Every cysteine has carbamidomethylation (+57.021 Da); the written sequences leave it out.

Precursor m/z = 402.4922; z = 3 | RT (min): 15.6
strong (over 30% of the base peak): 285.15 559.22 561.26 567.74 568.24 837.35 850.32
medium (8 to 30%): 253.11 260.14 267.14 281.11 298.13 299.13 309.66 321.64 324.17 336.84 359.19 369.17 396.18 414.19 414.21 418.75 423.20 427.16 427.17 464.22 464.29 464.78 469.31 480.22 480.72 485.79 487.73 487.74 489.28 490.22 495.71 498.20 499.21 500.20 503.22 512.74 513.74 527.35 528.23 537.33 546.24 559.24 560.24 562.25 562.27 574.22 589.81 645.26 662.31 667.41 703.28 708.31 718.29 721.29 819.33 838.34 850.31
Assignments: y2 +HE (285.15) | y3 +E (414.19) | y4 +F (561.26) | y4++ (281.11) | y5 +F (708.31) | y6 +E (837.35) | y7++ +H (487.73) | y8++ +C (567.74) | b3 +ACH (369.17) | b4 +E (498.20) | b5 +F (645.26) | y2-H2O (267.14) | b4-H2O (480.22) | y4 13C (562.25) | y6 13C (838.34)
Possible identities:
  ACHEFFEHE (99%)
Elemental formula: C53H68N14O17S
Monoisotopic mass: 1204.4608 Da
Intensity explained: 38%
Protein: Protein S100-B (S100B, P04271)
Taxon: Homo sapiens
Neutral mass: 1204.455 Da
Stretches of unproven order: H8-E9

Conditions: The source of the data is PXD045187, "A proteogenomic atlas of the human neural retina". The sample was sourced from Homo sapiens. Experimental condition: material: neural retina; clinical group: healthy (no visual impairment). The peptides result from digestion with chymotrypsin. Instrument of acquisition: timsTOF Pro 2. Expect fragment mass errors of up to 0.5 m/z.